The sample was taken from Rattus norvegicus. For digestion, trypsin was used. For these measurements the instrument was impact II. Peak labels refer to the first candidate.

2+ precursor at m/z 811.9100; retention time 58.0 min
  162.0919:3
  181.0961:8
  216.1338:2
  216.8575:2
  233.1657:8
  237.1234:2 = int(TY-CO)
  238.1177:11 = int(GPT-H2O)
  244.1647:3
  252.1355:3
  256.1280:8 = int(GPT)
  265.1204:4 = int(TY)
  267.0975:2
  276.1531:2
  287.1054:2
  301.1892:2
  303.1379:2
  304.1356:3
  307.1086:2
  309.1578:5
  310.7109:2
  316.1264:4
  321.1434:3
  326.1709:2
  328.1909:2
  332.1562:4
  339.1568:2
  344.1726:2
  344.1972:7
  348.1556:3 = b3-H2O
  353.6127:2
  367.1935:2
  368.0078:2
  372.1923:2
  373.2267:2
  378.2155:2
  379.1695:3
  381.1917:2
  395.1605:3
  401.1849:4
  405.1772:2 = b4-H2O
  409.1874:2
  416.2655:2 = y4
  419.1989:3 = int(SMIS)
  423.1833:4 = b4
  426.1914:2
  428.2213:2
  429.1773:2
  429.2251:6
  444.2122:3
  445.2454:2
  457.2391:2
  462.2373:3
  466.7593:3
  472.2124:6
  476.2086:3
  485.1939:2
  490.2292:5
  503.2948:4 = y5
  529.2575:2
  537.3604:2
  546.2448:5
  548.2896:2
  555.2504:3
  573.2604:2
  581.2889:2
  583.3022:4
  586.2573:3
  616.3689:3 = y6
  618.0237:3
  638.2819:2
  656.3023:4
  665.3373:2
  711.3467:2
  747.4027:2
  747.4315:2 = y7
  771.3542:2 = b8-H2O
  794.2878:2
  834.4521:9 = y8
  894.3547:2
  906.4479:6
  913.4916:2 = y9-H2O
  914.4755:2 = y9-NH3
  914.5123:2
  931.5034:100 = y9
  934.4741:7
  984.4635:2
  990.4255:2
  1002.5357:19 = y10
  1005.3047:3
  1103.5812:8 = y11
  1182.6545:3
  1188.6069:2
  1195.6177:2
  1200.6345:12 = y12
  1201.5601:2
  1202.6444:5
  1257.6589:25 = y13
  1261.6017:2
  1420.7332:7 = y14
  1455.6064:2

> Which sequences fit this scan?
- TTYGPTAPSMISAAVR [confident, 99%]

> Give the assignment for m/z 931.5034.
The peak at m/z 931.5034 is y9: the last 9 residues (PSMISAAVR), charge 1+.

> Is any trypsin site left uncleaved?
Missed sites: 0.